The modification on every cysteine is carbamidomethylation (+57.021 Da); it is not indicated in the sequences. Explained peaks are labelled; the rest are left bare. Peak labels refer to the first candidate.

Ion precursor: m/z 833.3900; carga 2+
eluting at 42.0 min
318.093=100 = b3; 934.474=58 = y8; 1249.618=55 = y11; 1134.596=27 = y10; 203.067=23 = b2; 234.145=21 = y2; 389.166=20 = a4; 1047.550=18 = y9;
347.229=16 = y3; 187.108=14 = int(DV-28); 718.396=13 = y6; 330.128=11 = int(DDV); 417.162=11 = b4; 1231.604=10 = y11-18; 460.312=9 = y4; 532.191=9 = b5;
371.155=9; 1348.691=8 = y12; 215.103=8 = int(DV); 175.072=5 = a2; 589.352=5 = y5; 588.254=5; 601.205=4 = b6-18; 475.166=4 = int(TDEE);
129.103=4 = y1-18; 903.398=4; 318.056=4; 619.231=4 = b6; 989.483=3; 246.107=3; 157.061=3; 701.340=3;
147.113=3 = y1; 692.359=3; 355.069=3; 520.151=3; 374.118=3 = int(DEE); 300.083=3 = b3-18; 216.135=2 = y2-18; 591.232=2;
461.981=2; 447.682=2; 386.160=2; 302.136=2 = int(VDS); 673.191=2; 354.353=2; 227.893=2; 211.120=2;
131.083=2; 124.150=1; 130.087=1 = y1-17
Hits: {"SDDVDSLTDEEILSK": "high"}
Mods: none | Calculated monoisotopic mass: 1664.7629 Da | Share of listed intensity explained: 88% | From protein: Synaptotagmin-17 (SYT17, Q9BSW7) | Residues: 168-182 | Species: Homo sapiens

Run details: The material is from Homo sapiens. For these spectra the fragmentation method was HCD.